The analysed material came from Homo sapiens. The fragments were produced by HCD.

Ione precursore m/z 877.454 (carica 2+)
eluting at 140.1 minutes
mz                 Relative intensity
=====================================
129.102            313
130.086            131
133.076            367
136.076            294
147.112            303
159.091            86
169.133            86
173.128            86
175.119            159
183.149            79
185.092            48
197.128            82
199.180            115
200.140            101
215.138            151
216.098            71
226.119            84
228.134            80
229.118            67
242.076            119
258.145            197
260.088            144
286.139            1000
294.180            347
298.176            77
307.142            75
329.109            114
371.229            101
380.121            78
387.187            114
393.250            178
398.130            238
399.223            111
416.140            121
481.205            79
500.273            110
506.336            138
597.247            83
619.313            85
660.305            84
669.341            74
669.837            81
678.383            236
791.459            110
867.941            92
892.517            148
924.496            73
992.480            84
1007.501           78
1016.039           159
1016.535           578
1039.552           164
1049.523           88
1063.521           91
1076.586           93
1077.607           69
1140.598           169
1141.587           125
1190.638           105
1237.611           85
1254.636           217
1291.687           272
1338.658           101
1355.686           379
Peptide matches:
  GDIITNTM[+15.9949]TLGDIVFK	99%
PTMs: oxidation on M8 | Calculated mass: 1752.8968 Da | Bond coverage: 12 of 15 | Protein match: Fatty acid-binding protein, liver (FABP1, P07148) | Organism: Homo sapiens | Neutral mass: 1752.893 Da
Assigned peaks: 147.11 (y1), 294.18 (y2), 393.25 (y3), 506.34 (y4), 678.38 (y6), 791.46 (y7), 892.52 (y8), 1039.55 (y9), 1140.60 (y10), 1254.64 (y11), 1355.69 (y12), 286.14 (b3), 399.22 (b4), 500.27 (b5), 129.10 (y1-H2O), 130.09 (y1-NH3), 1190.64 (y11-CH4SO), 1237.61 (y11-NH3), 619.31 (y11-NH3(2+)), 1291.69 (y12-CH4SO), 1338.66 (y12-NH3), 669.34 (y12-H2O(2+)), 669.84 (y12-NH3(2+)), 258.15 (a3), 371.23 (a4), 197.13 (internal IT-H2O), 215.14 (internal IT), 216.10 (internal TN), 229.12 (internal DI), 387.19 (internal TLGD)